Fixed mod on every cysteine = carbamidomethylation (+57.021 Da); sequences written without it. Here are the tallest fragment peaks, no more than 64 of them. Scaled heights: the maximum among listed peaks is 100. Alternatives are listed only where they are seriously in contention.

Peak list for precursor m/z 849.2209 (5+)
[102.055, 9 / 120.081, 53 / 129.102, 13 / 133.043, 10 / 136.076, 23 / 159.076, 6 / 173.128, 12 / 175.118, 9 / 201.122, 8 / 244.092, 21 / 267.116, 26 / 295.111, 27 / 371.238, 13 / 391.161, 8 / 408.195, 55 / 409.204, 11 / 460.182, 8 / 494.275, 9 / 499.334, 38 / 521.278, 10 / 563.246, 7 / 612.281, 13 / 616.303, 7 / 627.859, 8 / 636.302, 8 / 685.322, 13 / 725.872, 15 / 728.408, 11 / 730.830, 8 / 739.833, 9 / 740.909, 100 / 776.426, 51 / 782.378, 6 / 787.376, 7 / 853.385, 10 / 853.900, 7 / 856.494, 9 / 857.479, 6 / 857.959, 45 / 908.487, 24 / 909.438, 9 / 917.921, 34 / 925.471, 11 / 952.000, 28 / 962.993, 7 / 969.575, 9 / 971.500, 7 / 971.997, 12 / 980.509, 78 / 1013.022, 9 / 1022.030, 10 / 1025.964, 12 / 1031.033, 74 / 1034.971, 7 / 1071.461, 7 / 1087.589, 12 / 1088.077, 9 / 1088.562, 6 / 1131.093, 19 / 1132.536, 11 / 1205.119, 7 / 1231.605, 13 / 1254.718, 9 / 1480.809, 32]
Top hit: M(+15.99)FIIDKVD(-18.01)GDVCSLNEFSITGSTYAPEGEVLKNDKPVR
Confidence: 40%
Also possible: M(+15.99)FIIDKVDGD(-18.01)VCSLNEFSITGSTYAPEGEVLKNDKPVR - 40%; M(+15.99)FIID(-18.01)KVDGDVCSLNEFSITGSTYAPEGEVLKNDKPVR - 5%
Same sequence; the site is what is uncertain.
Source protein: Sarcoplasmic/endoplasmic reticulum calcium ATPase 1 (Atp2a1, Q8R429) | Protein positions: 366-403 | Protein's organism: Mus musculus
Peak labels (first sequence):
[102.055, 9 immonium E / 120.081, 53 immonium F / 129.102, 13 unknown / 133.043, 10 immonium C(cam) / 136.076, 23 immonium Y / 159.076, 6 int. TG / 173.128, 12 int. SL-CO / 175.118, 9 y1+ / 201.122, 8 int. SL / 244.092, 21 int. NE / 267.116, 26 a2+ / 295.111, 27 b2+ / 371.238, 13 y3+ / 391.161, 8 int. NEF / 408.195, 55 b3+ / 409.204, 11 unknown / 460.182, 8 unknown / 494.275, 9 y13+++ / 499.334, 38 y4+ / 521.278, 10 b4+ / 563.246, 7 unknown / 612.281, 13 unknown / 616.303, 7 b11++ / 627.859, 8 y11++ / 636.302, 8 b5+ / 685.322, 13 unknown / 725.872, 15 unknown / 728.408, 11 y6+ / 730.830, 8 b13-H2O++ / 739.833, 9 b13++ / 740.909, 100 y13++ / 776.426, 51 y14++ / 782.378, 6 unknown / 787.376, 7 b14-H2O++ / 853.385, 10 unknown / 853.900, 7 unknown / 856.494, 9 y7+ / 857.479, 6 unknown / 857.959, 45 y15++ / 908.487, 24 y16++ / 909.438, 9 unknown / 917.921, 34 b16++ / 925.471, 11 unknown / 952.000, 28 y17++ / 962.993, 7 unknown / 969.575, 9 y8+ / 971.500, 7 y18-H2O++ / 971.997, 12 y18-NH3++ / 980.509, 78 y18++ / 1013.022, 9 unknown / 1022.030, 10 y19-H2O++ / 1025.964, 12 b18-H2O++ / 1031.033, 74 y19++ / 1034.971, 7 b18++ / 1071.461, 7 unknown / 1087.589, 12 unknown / 1088.077, 9 unknown / 1088.562, 6 unknown / 1131.093, 19 y21++ / 1132.536, 11 b10+ / 1205.119, 7 unknown / 1231.605, 13 b11+ / 1254.718, 9 y11+ / 1480.809, 32 y13+]

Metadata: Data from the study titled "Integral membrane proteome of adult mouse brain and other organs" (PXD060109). Taxonomy: Mus musculus. Recorded for this sample: genotype: wild type; material: skeletal muscle; extract: integral membrane fraction (carbonate-extracted); time: adult. Digestion of the proteins employed trypsin.